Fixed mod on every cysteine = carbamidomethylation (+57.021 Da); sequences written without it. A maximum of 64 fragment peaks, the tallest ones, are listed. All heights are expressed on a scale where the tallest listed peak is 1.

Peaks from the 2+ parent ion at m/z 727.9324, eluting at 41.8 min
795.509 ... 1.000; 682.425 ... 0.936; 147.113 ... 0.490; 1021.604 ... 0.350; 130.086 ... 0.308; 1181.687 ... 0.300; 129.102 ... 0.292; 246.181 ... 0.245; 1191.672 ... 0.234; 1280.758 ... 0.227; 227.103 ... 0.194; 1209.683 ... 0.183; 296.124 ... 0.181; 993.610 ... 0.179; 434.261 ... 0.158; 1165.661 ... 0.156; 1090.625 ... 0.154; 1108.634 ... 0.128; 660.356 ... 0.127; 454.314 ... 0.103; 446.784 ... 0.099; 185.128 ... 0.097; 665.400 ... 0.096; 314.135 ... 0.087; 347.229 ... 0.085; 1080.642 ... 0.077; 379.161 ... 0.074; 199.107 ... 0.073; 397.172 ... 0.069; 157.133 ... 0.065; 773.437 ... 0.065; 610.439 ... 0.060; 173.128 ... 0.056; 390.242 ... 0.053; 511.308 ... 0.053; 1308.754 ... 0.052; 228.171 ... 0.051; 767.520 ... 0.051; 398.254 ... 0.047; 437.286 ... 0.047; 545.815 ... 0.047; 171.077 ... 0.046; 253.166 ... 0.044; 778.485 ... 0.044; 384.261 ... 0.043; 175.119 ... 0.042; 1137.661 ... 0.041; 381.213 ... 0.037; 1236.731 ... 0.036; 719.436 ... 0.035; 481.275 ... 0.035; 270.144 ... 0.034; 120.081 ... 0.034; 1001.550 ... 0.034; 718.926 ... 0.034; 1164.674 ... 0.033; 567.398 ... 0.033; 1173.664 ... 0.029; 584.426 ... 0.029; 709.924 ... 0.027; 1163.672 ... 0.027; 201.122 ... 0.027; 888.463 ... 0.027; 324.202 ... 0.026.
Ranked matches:
- LALRLDLPESTVK (very high)
Molecular formula: C65H115N17O20
Theoretical neutral mass: 1453.8504 Da
Error: -0.1 ppm
Intensity explained: 87%
Measured neutral mass: 1453.850 Da
Fragment matches: y1-H2O = 129.102; y1-NH3 = 130.086; y1 = 147.113; a2 = 157.133; int. TV-CO = 173.128; b2 = 185.128; int. PE-CO = 199.107; int. TV = 201.122; int. PE = 227.103; y2-H2O = 228.171; y2 = 246.181; int. PES-H2O = 296.124; int. PES = 314.135; y3 = 347.229; b7++ = 398.254; y4 = 434.261; b4-NH3 = 437.286; b8++ = 446.784; b4 = 454.314; b9++ = 511.308; b10-H2O++ = 545.815; b5 = 567.398; y6 = 660.356; b6-NH3 = 665.400; b6 = 682.425; prec-H2O++ = 718.926; y7 = 773.437; b7-NH3 = 778.485; b7 = 795.509; y8 = 888.463; a9 = 993.610; y9 = 1001.550; b9 = 1021.604; a10 = 1080.642; b10-H2O = 1090.625; b10 = 1108.634; a11 = 1181.687; b11-H2O = 1191.672; b11 = 1209.683; a12 = 1280.758; b12 = 1308.754

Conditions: Sample conditions: run type: standard. The fragmentation method was HCD. These are synthetic peptides, not a digest.